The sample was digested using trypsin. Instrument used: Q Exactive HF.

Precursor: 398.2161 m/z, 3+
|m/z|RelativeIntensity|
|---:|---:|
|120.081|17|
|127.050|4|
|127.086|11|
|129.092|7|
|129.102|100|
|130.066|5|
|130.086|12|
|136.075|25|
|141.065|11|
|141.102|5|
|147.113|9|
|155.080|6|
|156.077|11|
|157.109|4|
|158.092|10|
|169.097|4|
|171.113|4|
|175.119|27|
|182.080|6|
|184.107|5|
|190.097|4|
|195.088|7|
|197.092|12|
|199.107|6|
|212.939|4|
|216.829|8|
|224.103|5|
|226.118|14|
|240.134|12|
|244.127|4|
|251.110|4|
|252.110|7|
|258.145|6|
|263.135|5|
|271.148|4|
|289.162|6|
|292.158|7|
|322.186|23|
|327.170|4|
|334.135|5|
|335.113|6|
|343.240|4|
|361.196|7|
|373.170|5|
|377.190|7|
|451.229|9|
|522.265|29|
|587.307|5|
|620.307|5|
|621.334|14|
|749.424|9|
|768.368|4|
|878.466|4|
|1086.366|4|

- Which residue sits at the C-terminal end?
  R (arginine).

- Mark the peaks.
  {"imm F": 120.081, "y1-H2O": 157.109, "y1-NH3": 158.092, "y1": 175.119, "y3++": 226.118, "y2": 322.186, "int(DKE)": 373.170, "y3": 451.229, "y4": 522.265, "y5": 621.334, "y6": 749.424, "y7": 878.466}

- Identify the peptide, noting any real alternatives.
  ADKEKVAEFR
Confidence: 99%